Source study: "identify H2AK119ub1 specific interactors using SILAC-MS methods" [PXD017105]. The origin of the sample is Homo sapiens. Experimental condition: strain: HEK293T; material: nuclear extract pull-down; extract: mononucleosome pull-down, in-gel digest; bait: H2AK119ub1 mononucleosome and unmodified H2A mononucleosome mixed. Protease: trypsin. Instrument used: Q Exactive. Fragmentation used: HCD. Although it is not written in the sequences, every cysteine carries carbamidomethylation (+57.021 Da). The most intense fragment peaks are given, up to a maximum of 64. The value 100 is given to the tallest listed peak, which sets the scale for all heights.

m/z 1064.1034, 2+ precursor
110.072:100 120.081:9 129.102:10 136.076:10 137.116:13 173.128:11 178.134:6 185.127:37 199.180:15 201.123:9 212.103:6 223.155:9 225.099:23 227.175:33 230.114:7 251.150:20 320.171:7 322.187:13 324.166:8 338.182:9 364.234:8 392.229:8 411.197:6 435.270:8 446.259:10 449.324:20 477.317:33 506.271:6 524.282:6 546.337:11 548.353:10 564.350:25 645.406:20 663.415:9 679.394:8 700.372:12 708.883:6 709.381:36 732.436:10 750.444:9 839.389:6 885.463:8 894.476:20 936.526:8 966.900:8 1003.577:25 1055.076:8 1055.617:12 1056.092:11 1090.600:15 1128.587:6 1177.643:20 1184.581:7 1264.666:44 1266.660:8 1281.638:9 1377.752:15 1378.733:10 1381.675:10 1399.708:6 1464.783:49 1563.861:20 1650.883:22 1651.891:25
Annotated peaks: {"imm(H)": 110.072, "SL-28 internal": 173.128, "y1": 185.127, "a2": 199.180, "SL internal": 201.123, "PN internal": 212.103, "IH-28 internal": 223.155, "HS internal": 225.099, "b2": 227.175, "IH internal": 251.150, "IHS-18 internal": 320.171, "y2": 322.187, "HSV internal": 324.166, "IHS internal": 338.182, "LIH internal": 364.234, "HSVS internal": 411.197, "y3": 435.270, "a4": 449.324, "b4": 477.317, "b5-18": 546.337, "y4": 548.353, "b5": 564.350, "b6-18": 645.406, "b6": 663.415, "y5": 679.394, "b7-18": 732.436, "b7": 750.444, "y16-18(2+)": 885.463, "y16(2+)": 894.476, "y8": 1003.577, "y9": 1090.600, "y10": 1177.643, "y11": 1264.666, "y12": 1377.752, "y13": 1464.783, "y14": 1563.861, "y15": 1650.883, "y15 M+1": 1651.891}
Peptide call: ILIHSVSLSSSPNIMLLHR(+10)
Estimated probability: 99%
Next best: n/a
Chemical formula: C88[13C]6H161N23[15N]4O26S
Calculated monoisotopic mass: 2126.1909 Da
Share of listed intensity explained: 75%
Backbone bonds with an ion: 15 of 18
Source protein: WD repeat-containing protein 36 (WDR36, Q8NI36)